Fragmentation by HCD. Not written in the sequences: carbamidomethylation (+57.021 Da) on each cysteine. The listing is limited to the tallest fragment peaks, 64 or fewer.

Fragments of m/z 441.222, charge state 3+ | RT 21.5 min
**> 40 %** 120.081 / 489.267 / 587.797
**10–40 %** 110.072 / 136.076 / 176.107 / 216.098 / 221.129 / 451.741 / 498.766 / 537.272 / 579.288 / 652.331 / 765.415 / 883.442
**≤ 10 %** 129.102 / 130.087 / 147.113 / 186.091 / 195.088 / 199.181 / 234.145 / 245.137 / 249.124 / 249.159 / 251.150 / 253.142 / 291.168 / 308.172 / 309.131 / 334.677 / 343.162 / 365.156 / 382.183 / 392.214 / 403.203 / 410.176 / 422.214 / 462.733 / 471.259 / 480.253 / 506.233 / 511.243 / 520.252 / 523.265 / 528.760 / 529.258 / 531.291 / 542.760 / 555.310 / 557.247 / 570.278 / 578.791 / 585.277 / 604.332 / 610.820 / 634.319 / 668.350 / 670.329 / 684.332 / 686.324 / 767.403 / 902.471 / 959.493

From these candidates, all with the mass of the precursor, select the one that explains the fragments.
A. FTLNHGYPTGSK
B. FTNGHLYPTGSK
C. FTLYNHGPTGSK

B; FTNGHLYPTGSK.

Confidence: 99%
Marked peaks:
- 110.072: Imm-H
- 120.081: Imm-F
- 129.102: y1-H2O+
- 130.087: y1-NH3+
- 136.076: Imm-Y
- 147.113: y1+
- 195.088: int(GH)
- 216.098: int(TN)
- 221.129: a2+
- 234.145: y2+
- 245.137: y5++
- 249.124: b2+
- 251.150: int(HL)
- 291.168: y3+
- 308.172: int(GHL)
- 309.131: int(NGH)
- 343.162: int(PTGS)
- 392.214: y4+
- 410.176: int(TNGH)
- 422.214: int(NGHL)
- 451.741: y8++
- 471.259: y5-H2O+
- 480.253: y9++
- 489.267: y5+
- 528.760: y10-NH3++
- 529.258: y10-NH3++ isotope
- 537.272: y10++
- 557.247: b5+
- 578.791: y11-H2O++
- 579.288: y11-NH3++
- 587.797: y11++
- 634.319: y6-H2O+
- 652.331: y6+
- 670.329: b6+
- 765.415: y7+
- 902.471: y8+
- 959.493: y9+